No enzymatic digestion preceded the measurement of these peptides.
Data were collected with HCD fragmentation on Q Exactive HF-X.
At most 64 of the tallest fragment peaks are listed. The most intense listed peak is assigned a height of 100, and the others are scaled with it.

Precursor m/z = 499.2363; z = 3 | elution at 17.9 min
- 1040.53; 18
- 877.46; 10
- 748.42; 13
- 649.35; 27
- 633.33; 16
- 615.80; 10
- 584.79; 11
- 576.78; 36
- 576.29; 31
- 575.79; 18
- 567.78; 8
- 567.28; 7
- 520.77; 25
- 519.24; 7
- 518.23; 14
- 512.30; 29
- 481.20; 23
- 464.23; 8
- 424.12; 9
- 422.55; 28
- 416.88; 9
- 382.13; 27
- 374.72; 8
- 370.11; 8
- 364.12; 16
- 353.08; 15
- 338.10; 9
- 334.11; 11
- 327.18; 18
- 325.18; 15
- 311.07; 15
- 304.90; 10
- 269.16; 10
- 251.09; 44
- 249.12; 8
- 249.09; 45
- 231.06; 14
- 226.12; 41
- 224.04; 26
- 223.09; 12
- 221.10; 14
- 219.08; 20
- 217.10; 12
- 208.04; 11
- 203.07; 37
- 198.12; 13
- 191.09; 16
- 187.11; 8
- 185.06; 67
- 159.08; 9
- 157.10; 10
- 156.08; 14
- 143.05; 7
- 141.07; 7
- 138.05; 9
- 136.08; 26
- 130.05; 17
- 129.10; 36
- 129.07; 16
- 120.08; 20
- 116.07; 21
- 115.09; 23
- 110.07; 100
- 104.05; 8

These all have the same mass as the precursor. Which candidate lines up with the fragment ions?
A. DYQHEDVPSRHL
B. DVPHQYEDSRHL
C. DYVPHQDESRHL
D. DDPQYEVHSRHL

Answer: D (DDPQYEVHSRHL).

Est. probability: 0.99
Identified fragments:
110.07 → imm(H)
136.08 → imm(Y)
203.07 → a2
231.06 → b2
269.16 → y2
325.18 → y5^2
374.72 → y6^2
422.55 → y10^3
512.30 → y4
518.23 → internal PQYE
520.77 → y8^2
575.79 → y9-H2O^2
576.29 → y9-NH3^2
576.78 → y9-NH3^2 iso1
584.79 → y9^2
633.33 → y10^2
649.35 → y5
748.42 → y6
877.46 → y7
1040.53 → y8